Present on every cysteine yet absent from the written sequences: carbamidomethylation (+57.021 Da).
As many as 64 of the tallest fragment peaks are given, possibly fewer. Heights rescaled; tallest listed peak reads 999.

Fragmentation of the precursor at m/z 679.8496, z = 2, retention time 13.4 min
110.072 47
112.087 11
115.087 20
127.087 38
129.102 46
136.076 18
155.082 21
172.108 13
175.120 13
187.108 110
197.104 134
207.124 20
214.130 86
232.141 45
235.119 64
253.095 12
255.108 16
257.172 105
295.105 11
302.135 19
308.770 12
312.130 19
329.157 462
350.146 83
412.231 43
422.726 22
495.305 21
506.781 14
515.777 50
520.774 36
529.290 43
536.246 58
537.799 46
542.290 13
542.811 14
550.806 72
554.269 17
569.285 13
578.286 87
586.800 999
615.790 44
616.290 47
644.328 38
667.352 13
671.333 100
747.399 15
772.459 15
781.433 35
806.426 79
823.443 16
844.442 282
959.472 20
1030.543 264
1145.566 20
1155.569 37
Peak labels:
m/z 586.80: b11^2
m/z 329.16: b3
m/z 1030.54: y10
m/z 197.10: b2-NH3
m/z 187.11: y2
m/z 671.33: parent-NH3^2
m/z 578.29: b11-NH3^2
m/z 214.13: b2
m/z 350.15: int(PHD)
m/z 806.43: b8-NH3
m/z 235.12: int(PH)
m/z 536.25: y5
m/z 515.78: y10^2
m/z 110.07: imm H
m/z 529.29: b10^2
m/z 412.23: b8^2
m/z 127.09: int(PG-CO)
m/z 1155.57: b11-NH3
m/z 520.77: b10-NH3^2
m/z 155.08: int(PG)
m/z 495.31: int(PGALR)
m/z 1145.57: y11
m/z 207.12: int(PH-CO)
m/z 302.14: y3
m/z 312.13: b3-NH3
m/z 554.27: b6
m/z 667.35: b7
m/z 253.10: int(HD)
m/z 112.09: imm R-NH3
Proposed peptides:
1) GRDPGALRPHDPA (confidence 99%)
Modifications: none
Calculated mass: 1357.6851 Da
Precursor error: -0.3 ppm
Intensity explained: 75%
Taxon: Homo sapiens
Observed mass: 1357.685 Da
Order not shown by the fragments: G1-R2, P4-A6, P9-H10, P12-A13

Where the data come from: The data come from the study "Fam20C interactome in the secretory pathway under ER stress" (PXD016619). Source organism: Homo sapiens. Experimental condition: strain: HepG2; material: cells; genotype: FLAG-tagged Fam20C overexpression; extract: anti-FLAG immunoprecipitation, in-gel digest. The peptides result from digestion with trypsin. Which instrument and fragmentation? Q Exactive and HCD.